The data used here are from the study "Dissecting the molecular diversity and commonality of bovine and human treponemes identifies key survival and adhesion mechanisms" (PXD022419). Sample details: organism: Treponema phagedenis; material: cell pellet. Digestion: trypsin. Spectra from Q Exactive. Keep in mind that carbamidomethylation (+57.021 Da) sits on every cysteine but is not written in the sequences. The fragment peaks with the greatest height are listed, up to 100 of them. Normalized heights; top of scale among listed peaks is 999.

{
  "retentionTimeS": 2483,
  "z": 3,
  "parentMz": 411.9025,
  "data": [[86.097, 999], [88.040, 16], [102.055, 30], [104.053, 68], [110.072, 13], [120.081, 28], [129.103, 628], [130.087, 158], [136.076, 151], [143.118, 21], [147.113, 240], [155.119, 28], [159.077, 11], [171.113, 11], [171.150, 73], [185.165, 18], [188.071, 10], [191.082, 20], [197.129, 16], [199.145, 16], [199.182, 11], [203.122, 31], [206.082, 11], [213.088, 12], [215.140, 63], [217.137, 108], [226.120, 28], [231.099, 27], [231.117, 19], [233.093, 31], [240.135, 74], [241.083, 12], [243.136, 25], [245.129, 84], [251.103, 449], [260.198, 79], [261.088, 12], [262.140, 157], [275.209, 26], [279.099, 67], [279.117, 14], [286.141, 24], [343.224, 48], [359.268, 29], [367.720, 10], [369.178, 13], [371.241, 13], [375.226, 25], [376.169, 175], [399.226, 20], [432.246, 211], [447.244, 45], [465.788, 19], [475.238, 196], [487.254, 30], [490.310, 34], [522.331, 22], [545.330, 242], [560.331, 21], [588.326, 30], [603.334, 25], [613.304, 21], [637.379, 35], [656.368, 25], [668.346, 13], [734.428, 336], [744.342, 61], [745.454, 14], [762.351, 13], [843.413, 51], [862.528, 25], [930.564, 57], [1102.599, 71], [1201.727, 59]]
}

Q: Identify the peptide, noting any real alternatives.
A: IEEKPFMVIK
P(correct): 99%

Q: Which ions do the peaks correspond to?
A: 147.113 = y1 | 260.198 = y2 | 359.268 = y3 | 490.310 = y4 | 637.379 = y5 | 734.428 = y6 | 367.720 = y6++ | 862.528 = y7 | 243.136 = b2 | 129.103 = y1-H2O | 130.087 = y1-NH3 | 1102.599 = y9-H2O | 215.140 = a2 | 376.169 = PFM internal | 475.238 = PFMV internal | 588.326 = PFMVI internal | 86.097 = imm(L/I) | 102.055 = imm(E) | 104.053 = imm(M) | 120.081 = imm(F)

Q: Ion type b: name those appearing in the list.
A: b2.

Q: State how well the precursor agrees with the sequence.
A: The calculated m/z equals 411.9019; accordingly, the error equals +1.4 ppm.

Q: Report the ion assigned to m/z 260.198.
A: The signal at m/z 260.198 corresponds to y2, namely the last 2 residues (IK), charge 1+.